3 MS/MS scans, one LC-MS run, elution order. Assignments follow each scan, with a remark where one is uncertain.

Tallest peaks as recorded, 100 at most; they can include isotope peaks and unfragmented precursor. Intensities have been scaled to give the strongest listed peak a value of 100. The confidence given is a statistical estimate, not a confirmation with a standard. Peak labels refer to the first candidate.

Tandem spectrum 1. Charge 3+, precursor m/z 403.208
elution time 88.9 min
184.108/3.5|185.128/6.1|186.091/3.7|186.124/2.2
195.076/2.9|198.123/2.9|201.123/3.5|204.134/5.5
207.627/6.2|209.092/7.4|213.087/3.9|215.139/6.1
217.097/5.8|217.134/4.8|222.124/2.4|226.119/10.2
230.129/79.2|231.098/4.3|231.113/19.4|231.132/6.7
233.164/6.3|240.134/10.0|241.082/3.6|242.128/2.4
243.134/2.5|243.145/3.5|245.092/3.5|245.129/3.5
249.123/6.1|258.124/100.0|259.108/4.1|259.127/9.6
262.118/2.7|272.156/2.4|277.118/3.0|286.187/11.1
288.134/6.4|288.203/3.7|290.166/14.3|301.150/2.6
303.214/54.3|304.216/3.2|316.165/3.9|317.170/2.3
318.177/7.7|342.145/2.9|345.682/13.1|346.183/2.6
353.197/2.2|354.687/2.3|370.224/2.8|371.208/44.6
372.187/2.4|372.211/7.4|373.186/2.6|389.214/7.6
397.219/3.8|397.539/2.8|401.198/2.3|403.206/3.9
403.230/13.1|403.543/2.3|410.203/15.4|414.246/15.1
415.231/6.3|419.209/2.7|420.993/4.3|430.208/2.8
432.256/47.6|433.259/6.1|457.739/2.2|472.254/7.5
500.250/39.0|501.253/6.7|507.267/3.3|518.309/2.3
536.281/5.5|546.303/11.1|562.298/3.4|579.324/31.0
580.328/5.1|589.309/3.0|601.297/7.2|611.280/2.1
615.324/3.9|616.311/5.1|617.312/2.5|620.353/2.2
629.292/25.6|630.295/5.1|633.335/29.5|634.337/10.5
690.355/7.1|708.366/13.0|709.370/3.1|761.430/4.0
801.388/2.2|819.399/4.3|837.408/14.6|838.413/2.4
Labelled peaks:
303.214: y2 +KR
432.256: y3 +E
579.324: y4 +F
290.166: y4 2+
708.366: y5 +E
354.687: y5 2+
819.399: y6 +E(-18.01)
410.203: y6 2+
389.214: b3 +QFI
500.250: b4 +E(-18.01)
629.292: b5 +E
286.187: y2-NH3
414.246: y3-H2O
415.231: y3-NH3
207.627: y3-H2O 2+
562.298: y4-NH3
690.355: y5-H2O
345.682: y5-H2O 2+
801.388: y6-H2O
401.198: y6-H2O 2+
457.739: y7-H2O 2+
258.124: b2-H2O
259.108: b2-NH3
371.208: b3-H2O
372.187: b3-NH3
611.280: b5-H2O
472.254: a4
601.297: a5
403.206: prec 3+
213.087: int. E(-18.01)E-CO
241.082: int. E(-18.01)E
249.123: int. EF-CO
277.118: int. EF
259.127: b2-H2O 13C
304.216: y2 13C
346.183: y5-H2O 2+ 13C
372.211: b3-H2O 13C
403.543: prec 3+ 13C
433.259: y3 13C
501.253: b4 13C
580.328: y4 13C
630.295: b5 13C
709.370: y5 13C
Match: QFIE(-18.01)EFEKR
Conf.: 80%
Other possibilities: QFIEE(-18.01)FEKR 10%
The fragments leave the site open.

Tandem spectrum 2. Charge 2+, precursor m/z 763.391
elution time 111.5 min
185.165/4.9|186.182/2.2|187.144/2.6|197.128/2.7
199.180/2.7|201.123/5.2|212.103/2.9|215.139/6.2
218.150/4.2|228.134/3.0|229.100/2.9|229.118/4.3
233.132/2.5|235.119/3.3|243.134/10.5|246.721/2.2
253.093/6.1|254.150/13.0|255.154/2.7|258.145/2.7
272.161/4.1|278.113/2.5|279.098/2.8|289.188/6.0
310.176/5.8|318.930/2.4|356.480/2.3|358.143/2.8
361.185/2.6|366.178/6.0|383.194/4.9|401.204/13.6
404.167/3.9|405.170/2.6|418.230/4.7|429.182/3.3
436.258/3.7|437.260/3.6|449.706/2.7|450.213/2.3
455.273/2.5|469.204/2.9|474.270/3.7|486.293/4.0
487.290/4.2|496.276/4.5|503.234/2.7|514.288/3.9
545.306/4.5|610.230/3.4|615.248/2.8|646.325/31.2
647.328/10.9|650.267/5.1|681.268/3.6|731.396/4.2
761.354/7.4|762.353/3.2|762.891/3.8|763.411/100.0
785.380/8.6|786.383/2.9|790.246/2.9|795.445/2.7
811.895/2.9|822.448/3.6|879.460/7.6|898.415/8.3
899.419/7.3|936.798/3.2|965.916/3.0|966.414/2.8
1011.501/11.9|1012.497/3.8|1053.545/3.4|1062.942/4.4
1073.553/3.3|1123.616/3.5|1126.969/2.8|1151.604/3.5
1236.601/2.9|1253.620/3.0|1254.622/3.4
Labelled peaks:
218.150: y2 +AK
289.188: y3 +A
418.230: y4 +E
646.325: y6 +PM
761.354: y7 +D
898.415: y8 +H
449.706: y8 2+
1011.501: y9 +L
1253.620: y11 +EI
272.161: b3 +GTI
401.204: b4 +E
514.288: b5 +I
879.460: b8 +LHD
1236.601: b11 +PME
201.123: y2-NH3
254.150: b3-H2O
383.194: b4-H2O
496.276: b5-H2O
486.293: a5
762.891: prec 2+
187.144: int. TI-CO
197.128: int. TI-H2O
215.139: int. TI
229.100: int. PM
243.134: int. IE
253.093: int. HD
358.143: int. PME
366.178: int. LHD
429.182: int. PMEA
255.154: b3-H2O 13C
647.328: y6 13C
762.353: y7 13C
899.419: y8 13C
1012.497: y9 13C
1254.622: y11 13C
Match: GTIEILHDPMEAAK via the M+1 peak
Conf.: 99%
Mods: none
Theoretical neutral mass: 1523.7654 Da
Bonds covered: 9 of 13

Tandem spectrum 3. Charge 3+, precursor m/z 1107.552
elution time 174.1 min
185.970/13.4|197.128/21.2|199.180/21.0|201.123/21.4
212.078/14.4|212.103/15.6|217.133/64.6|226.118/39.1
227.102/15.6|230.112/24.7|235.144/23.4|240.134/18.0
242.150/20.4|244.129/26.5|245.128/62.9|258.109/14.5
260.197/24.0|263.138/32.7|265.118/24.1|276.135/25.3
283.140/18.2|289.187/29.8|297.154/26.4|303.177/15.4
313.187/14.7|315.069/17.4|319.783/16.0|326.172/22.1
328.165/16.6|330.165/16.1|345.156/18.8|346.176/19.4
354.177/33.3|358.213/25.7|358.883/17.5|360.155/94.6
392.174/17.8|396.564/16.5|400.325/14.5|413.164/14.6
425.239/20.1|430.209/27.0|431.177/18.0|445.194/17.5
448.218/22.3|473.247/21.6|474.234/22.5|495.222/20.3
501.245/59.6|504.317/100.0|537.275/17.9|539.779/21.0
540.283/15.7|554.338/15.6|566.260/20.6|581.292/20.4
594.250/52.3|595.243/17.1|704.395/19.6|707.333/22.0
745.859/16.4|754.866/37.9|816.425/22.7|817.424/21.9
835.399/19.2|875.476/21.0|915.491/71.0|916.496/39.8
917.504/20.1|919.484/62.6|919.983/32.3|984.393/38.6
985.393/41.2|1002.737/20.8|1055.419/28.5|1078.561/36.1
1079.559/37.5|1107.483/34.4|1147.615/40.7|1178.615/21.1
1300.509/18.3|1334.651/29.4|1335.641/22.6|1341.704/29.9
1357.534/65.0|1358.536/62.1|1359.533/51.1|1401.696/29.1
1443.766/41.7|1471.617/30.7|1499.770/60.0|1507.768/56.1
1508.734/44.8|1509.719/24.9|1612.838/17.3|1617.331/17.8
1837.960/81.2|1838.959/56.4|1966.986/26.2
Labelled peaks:
260.197: y2 +LK
504.317: y4 +PF
704.395: y6 +AE
1147.615: y10
1341.704: y12 +GH
1499.770: y14 +GT
1612.838: y15 +L
1837.960: y17 +PQ
919.484: y17 2+
1966.986: y18 +E
244.129: b3 +AAT
473.247: y8-H2O 2+
226.118: b3-H2O
297.154: b4-H2O
354.177: b5-H2O
501.245: b6-H2O
212.103: int. TAG-H2O
230.112: int. TAG
276.135: int. AGF
313.187: int. ALQ
358.213: int. PFL
360.155: int. PFD
594.250: int. PFDYA
919.983: y17 2+ 13C
1838.959: y17 13C
Match: AATAGFPFDYALQEPQLGTGHAIMQAEPFLK via the M+1 peak
Conf.: 80%
Other possibilities: AATAGFPFDYALQ(+0.98)EPQLGTGHAIMQAEPFLK 10%
The extra dalton could be deamidation or an isotope peak.

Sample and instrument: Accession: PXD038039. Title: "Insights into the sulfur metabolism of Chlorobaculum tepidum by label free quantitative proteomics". Source organism: Chlorobaculum tepidum TLS. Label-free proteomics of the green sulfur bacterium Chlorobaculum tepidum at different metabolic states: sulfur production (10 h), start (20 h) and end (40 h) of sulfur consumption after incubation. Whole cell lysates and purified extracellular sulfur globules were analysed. Sample conditions: material: whole cell lysate; time: 20 hours post incubation. The proteins had been digested by trypsin. Precursors were fragmented using HCD.